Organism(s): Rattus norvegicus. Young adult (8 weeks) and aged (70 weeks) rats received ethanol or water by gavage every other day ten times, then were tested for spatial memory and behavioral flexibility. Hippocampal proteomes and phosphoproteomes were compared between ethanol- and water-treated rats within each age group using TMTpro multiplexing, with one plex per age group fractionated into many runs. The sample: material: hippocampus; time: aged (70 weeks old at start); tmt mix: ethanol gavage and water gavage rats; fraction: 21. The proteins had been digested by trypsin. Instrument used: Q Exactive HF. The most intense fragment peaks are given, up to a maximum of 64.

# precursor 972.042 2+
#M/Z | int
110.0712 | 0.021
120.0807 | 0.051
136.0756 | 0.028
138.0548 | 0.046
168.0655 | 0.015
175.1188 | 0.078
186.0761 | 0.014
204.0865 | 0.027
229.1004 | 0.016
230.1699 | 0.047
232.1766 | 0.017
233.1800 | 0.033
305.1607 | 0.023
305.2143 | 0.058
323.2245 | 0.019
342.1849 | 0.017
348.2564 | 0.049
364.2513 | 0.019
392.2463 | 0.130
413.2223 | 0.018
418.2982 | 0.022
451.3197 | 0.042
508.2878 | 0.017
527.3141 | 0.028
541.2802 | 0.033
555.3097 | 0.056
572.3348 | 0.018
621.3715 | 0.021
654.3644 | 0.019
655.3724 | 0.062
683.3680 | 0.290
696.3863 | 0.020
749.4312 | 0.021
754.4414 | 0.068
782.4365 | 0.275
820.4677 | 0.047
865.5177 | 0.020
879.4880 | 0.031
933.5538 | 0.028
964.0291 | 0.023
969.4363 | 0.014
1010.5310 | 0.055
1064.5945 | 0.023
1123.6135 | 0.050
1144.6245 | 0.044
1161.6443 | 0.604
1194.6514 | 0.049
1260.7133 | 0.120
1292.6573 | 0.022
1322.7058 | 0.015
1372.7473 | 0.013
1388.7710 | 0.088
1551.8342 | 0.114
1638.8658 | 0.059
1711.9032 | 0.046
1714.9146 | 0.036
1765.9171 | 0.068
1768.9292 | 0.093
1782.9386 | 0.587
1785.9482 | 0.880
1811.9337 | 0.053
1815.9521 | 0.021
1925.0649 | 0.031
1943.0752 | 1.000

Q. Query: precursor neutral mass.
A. That works out to 1942.069 Da: (m/z − 1.00728) × 2.

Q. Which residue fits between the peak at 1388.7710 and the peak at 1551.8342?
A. The match is tyrosine (Y): gap 163.0632, residue mass 163.0633.

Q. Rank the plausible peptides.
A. (+304.21)-SYQVPMLAQLSVFR, very strong, 99%

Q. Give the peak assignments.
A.
y1 +R	175.1188
y4 +SVF	508.2878
y5 +L	621.3715
y6 +Q	749.4312
y7 +A	820.4677
y8 +L	933.5538
y9 +M	1064.5945
y10 +P	1161.6443
y11 +V	1260.7133
y12 +Q	1388.7710
y13 +Y	1551.8342
b1 +(+304.21)-S	392.2463
b2 +Y	555.3097
b3 +Q	683.3680
b4 +V	782.4365
b5 +P	879.4880
b6 +M	1010.5310
b7 +L	1123.6135
b8 +A	1194.6514
b9 +Q	1322.7058
y2-NH3	305.1607
y10-NH3	1144.6245
a1	364.2513
a2	527.3141
a3	655.3724
a4	754.4414
p	1943.0752
internal PM	229.1004
internal PML	342.1849
internal PMLA	413.2223
internal PMLAQ	541.2802
internal PMLAQL	654.3644
Imm-F	120.0807
Imm-Y	136.0756
whole tag	305.2143

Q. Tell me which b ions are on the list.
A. b1, b2, b3, b4, b5, b6, b7, b8 and b9.

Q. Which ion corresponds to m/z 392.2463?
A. Peak at m/z 392.2463, assigned b1: the first residue (S), charge 1+.